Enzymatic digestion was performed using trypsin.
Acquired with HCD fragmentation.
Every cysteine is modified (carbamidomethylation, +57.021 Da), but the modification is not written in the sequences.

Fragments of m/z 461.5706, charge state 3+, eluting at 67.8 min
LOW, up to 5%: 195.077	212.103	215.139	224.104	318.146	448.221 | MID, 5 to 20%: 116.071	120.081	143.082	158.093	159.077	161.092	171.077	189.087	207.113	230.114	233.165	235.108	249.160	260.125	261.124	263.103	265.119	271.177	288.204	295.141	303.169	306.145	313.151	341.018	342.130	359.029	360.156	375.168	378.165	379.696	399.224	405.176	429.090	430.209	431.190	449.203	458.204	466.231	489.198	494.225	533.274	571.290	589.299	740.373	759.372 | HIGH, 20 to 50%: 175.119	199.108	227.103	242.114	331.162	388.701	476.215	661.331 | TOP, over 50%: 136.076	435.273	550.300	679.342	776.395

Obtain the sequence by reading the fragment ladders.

A precursor at m/z 461.5706 with charge 3+ means a neutral mass of 1381.690 Da.

Stepping through the y ions from the C-terminus, beginning from water plus a proton (19.018):
y1 175.119: +156.101 = R
y2 288.204: +113.085 = L/I
y3 435.273: +147.069 = F
y4 550.300: +115.027 = D
y5 679.342: +129.042 = E
y6 776.395: +97.053 = P
Last y -> MH+ (whole peptide): 606.30 = a stretch of undetermined residues

From a start of one proton (1.007), the b ions read from the N-terminal end:
b2 189.087: +188.080 = a gap that fits G + M, or S + T (order open)
b3 260.125: +71.038 = A
b4 331.162: +71.037 = A
b5 494.225: +163.063 = Y

Across the two ladders, b 494.225 to the complement of y 776.395: 113.08 = L/I

The steps fix (188.080 Da)AAYLPEDFLR, where a mass stands for residues that they leave open. L = Leu or Ile.

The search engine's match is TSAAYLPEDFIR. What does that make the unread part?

- TS: calculated 188.080, observed 188.080
Calculated mass 1381.688 Da; observed 1381.690 Da.

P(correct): 0.99
Peak identities:
- 175.119: y1
- 288.204: y2
- 435.273: y3
- 550.300: y4
- 679.342: y5
- 776.395: y6
- 388.701: y6^2+
- 189.087: b2
- 260.125: b3
- 331.162: b4
- 494.225: b5
- 158.093: y1-NH3
- 271.177: y2-NH3
- 533.274: y4-NH3
- 661.331: y5-H2O
- 759.372: y6-NH3
- 379.696: y6-H2O^2+
- 171.077: b2-H2O
- 242.114: b3-H2O
- 313.151: b4-H2O
- 476.215: b5-H2O
- 589.299: b6-H2O
- 161.092: a2
- 303.169: a4
- 466.231: a5
- 143.082: int AA
- 159.077: int SA
- 199.108: int PE-CO
- 207.113: int AY-CO
- 212.103: int SAA-H2O
- 227.103: int PE
- 230.114: int SAA
- 235.108: int AY
- 263.103: int DF
- 306.145: int AAY
- 342.130: int PED
- 489.198: int PEDF
- 120.081: imm. F
- 136.076: imm. Y